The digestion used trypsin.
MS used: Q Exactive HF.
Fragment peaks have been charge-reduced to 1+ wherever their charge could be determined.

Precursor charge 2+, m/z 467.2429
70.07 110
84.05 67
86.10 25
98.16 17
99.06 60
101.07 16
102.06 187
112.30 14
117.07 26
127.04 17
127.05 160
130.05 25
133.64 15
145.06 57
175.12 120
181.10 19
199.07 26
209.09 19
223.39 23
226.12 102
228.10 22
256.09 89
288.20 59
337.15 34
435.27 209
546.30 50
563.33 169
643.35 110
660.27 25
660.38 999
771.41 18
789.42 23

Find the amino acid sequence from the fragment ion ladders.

The precursor m/z of 467.2429 at charge 2+ translates to a neutral mass of 932.471 Da.

y series, read from the C-terminus, beginning at water plus a proton (19.018):
y1 175.12: +156.10 = R
y2 288.20: +113.08 = L/I
y3 435.27: +147.07 = F
y4 563.33: +128.06 = Q
y5 660.38: +97.05 = P
y6 789.42: +129.04 = E
Last y -> MH+ (whole peptide): 144.06 = maybe G + S; order not shown

Sequence with mass gaps: (144.06 Da)EPQFLR. Each L may be isoleucine.

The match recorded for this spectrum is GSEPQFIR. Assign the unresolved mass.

The gap of 144.06 is GS, calculated 144.053.
Its calculated mass is 932.472 Da, and the precursor gives 932.471.

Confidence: 99%
Ions assigned: 175.12 = y(1), 288.20 = y(2), 435.27 = y(3), 563.33 = y(4), 660.38 = y(5), 789.42 = y(6), 145.06 = b(2), 546.30 = y(4)-NH3, 643.35 = y(5)-NH3, 771.41 = y(6)-H2O, 127.05 = b(2)-H2O, 256.09 = b(3)-H2O, 117.07 = a(2), 226.12 = int(PQ), 70.07 = P immonium, 84.05 = E-H2O immonium, 86.10 = L/I immonium, 101.07 = Q immonium, 102.06 = E immonium